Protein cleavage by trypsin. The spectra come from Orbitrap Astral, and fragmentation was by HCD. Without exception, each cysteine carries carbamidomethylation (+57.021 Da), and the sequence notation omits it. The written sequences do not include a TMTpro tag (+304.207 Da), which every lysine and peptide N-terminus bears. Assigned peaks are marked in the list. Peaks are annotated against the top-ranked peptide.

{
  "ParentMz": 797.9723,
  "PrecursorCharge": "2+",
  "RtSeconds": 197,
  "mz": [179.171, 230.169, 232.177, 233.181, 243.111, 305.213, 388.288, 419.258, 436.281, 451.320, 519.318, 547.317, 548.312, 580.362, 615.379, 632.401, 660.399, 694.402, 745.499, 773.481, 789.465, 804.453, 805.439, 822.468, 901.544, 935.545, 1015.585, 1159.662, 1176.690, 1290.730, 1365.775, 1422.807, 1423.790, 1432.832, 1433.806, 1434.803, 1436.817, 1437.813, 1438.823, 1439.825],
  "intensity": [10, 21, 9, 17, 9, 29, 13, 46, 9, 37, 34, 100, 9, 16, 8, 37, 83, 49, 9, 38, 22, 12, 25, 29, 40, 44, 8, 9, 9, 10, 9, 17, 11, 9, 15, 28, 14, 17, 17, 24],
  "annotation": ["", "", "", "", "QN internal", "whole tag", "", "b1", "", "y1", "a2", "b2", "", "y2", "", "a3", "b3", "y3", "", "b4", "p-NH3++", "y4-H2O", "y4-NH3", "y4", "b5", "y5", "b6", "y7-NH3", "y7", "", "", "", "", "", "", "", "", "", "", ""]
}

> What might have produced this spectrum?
{"NQILQNEK": "secure"}

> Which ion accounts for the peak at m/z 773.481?
Identity of m/z 773.481: b4 - the first 4 residues (NQIL), charge 1+.